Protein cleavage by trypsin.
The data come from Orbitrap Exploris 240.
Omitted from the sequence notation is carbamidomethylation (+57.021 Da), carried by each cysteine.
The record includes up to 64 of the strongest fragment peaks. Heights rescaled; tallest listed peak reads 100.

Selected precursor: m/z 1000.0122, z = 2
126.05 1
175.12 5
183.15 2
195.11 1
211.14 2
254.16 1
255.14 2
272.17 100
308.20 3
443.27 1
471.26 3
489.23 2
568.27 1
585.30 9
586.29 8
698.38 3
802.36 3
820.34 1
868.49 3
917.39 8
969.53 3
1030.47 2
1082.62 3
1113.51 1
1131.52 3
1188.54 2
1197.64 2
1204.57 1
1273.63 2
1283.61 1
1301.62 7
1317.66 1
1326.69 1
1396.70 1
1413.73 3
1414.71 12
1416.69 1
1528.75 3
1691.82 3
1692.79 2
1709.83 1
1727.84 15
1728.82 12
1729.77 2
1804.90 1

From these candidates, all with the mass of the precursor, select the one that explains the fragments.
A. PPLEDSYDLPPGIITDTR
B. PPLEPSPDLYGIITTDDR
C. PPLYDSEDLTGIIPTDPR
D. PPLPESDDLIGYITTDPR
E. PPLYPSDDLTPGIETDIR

C fits best. b and y ions matched in the spectrum: 11 for A, 6 for B, 25 for C, 7 for D and 7 for E.

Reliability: probable, 90%
Interpreted peaks: y2 at 272.17; b16 at 1727.84; b13 at 1414.71; y5 at 585.30; b5 at 586.29; b8 at 917.39; b12 at 1301.62; y1 at 175.12; y6 at 698.38; y13 at 1413.73; b3 at 308.20; y10 at 1082.62; y9 at 969.53; b4 at 471.26; y8 at 868.49; y14 at 1528.75; b10 at 1131.52; y15 at 1691.82; b7 at 802.36; b9 at 1030.47; y2-NH3 at 255.14; b11 at 1188.54; int(PL) at 211.14; a12 at 1273.63; int(PL-CO) at 183.15; y11 at 1197.64; int(PLYD) at 489.23; b2 at 195.11; b10-H2O at 1113.51; b5-H2O at 568.27; a4 at 443.27; y2-H2O at 254.16; y16 at 1804.90; b16-H2O at 1709.83; b12-H2O at 1283.61; y12 at 1326.69; b13-H2O at 1396.70